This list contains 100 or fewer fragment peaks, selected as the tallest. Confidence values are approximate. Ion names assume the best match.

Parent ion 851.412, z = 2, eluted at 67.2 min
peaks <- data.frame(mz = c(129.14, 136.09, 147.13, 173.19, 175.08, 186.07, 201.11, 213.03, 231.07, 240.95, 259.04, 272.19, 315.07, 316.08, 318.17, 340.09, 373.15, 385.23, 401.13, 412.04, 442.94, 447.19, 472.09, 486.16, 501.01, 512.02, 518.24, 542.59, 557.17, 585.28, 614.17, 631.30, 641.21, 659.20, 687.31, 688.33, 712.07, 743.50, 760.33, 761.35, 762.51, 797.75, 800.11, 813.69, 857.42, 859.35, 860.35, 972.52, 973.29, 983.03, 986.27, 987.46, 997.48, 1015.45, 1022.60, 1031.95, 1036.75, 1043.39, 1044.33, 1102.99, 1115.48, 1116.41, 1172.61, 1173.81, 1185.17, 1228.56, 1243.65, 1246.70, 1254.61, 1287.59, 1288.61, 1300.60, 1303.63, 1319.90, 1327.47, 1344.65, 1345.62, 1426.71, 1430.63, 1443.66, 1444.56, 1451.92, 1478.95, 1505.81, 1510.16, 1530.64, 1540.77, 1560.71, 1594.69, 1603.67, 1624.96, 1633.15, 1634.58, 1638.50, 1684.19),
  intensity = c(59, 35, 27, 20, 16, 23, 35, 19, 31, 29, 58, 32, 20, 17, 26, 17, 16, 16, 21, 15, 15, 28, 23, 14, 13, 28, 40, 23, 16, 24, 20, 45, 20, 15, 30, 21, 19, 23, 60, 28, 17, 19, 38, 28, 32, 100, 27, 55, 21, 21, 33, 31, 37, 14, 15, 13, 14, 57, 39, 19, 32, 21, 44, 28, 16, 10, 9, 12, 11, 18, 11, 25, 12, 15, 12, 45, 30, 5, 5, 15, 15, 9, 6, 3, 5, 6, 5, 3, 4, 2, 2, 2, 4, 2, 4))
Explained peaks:
147.13  y(1) +K
318.17  y(3) +NG
447.19  y(4) +E
518.24  y(5) +A
631.30  y(6) +L
760.33  y(7) +E
859.35  y(8) +V
972.52  y(9) +I
1043.39  y(10) +A
1172.61  y(11) +E
1287.59  y(12) +D
1344.65  y(13) +G
1443.66  y(14) +V
259.04  b(2) +EE
659.20  b(6)
129.14  y(1)-H2O
186.07  y(2)-H2O
1426.71  y(14)-NH3
240.95  b(2)-H2O
340.09  b(3)-H2O
641.21  b(6)-H2O
231.07  a(2)
761.35  y(7) isotope
860.35  y(8) isotope
1044.33  y(10) isotope
1288.61  y(12) isotope
1345.62  y(13) isotope
1444.56  y(14) isotope
Top candidate: EEVGDEAIVELAENGK - almost certain, 99%
Molecular formula: C71H116N18O30
Theoretical neutral mass: 1700.8105 Da
Explained intensity: 46%
Cleavages seen: 13 of 15
Neutral mass: 1700.809 Da
Residues whose order the peaks leave open: N14-G15

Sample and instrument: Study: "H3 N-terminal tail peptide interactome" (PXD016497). The sample comes from Xenopus laevis. Recorded for this sample: material: egg extract; extract: biotinylated H3.3 N-terminal tail peptide pull-down, streptavidin beads. The digestion used trypsin. Acquired on Orbitrap Fusion with HCD. MS2 resolution: low (0.5 m/z tolerance).